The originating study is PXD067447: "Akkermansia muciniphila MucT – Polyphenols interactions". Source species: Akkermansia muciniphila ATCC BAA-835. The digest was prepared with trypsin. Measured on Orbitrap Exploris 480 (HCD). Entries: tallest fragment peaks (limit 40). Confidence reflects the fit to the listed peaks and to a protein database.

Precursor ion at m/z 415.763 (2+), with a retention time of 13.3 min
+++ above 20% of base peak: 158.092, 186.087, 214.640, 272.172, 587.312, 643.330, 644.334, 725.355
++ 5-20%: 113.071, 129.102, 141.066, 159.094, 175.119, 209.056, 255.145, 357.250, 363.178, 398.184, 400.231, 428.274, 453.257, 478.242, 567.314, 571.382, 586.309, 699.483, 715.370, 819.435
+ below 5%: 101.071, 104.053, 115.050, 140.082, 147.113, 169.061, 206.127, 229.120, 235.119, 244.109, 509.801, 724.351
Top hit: MKTLPLK
Estimated confidence: 90%
Formula: C38H71N9O9S
Theoretical neutral mass: 829.5095 Da
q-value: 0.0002
Source protein: Glycosyl hydrolase (Amuc_1120, B2UR61)
Protein positions: 779-785
Fragment assignments:
129.10	y1-H2O
357.25	y3
571.38	y5
699.48	y6
104.05	imm. M
147.11	y1